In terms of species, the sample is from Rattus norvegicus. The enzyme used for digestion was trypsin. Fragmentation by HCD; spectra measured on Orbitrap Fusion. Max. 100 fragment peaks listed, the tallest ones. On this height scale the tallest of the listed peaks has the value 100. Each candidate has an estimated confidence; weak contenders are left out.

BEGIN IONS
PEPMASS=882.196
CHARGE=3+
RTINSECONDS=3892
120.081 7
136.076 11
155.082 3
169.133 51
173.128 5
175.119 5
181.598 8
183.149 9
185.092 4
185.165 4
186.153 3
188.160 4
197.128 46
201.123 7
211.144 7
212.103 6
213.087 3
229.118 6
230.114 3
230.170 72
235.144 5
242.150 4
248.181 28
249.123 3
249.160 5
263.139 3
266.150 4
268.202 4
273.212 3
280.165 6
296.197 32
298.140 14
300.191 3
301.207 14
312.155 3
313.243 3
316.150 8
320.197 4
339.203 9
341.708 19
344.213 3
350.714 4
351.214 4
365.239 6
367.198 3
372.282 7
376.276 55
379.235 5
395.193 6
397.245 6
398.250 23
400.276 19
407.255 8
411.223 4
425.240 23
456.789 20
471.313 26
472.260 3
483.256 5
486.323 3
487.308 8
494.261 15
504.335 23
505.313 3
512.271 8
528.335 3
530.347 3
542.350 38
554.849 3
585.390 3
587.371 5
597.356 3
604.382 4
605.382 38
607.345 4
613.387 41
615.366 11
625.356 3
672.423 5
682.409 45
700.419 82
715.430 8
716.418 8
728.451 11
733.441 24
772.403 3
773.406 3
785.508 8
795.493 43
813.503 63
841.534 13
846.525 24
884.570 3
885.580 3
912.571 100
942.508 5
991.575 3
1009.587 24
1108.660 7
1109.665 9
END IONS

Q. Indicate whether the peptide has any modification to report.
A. Yes, report a TMT 6/10/11-plex tag on the N-terminus and a TMT 6/10/11-plex tag on K21.

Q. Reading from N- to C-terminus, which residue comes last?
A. Lysine (K).

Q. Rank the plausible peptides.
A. (tmt)-AVAAASLVPVVESLVYLQTQK(tmt)
Confidence: 99%
Lower-ranked matches: none found

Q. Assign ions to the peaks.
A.
imm. Y	136.076
int(VP-CO)	169.133
int(SL-CO)	173.128
int(VP)	197.128
int(SL)	201.123
int(QT-H2O)	212.103
int(VE)	229.118
int(QT)	230.114
whole tag	230.170
int(VY-CO)	235.144
int(LQ)	242.150
int(VY)	263.139
a(1)	273.212
int(VPV)	296.197
int(VES-H2O)	298.140
int(SLV)	300.191
b(1)	301.207
int(VES)	316.150
a(2)	372.282
y(1)	376.276
int(SLVP)	397.245
b(2)	400.276
int(PVVE)	425.240
b(3)	471.313
y(2)-H2O	486.323
y(2)-NH3	487.308
y(2)	504.335
int(PVVES)	512.271
b(4)	542.350
a(5)	585.390
y(3)-H2O	587.371
y(3)	605.382
b(5)	613.387
int(PVVESL)	625.356
a(6)	672.423
b(6)-H2O	682.409
b(6)	700.419
y(4)-H2O	715.430
y(4)-NH3	716.418
y(4)	733.441
a(7)	785.508
b(7)-H2O	795.493
b(7)	813.503
y(5)	846.525
b(8)	912.571
y(6)-H2O	991.575
y(6)	1009.587
y(7)	1108.660
y(7) iso1	1109.665

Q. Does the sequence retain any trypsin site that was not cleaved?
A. No.

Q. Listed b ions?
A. b1, b2, b3, b4, b5, b6, b7 and b8.

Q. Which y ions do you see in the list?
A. y1, y2, y3, y4, y5, y6 and y7.

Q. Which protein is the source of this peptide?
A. B-TFIID TATA-box binding protein associated factor 1 (Btaf1, F1LW16), residues 454 to 474; the same sequence is also encoded elsewhere (other genes: 1).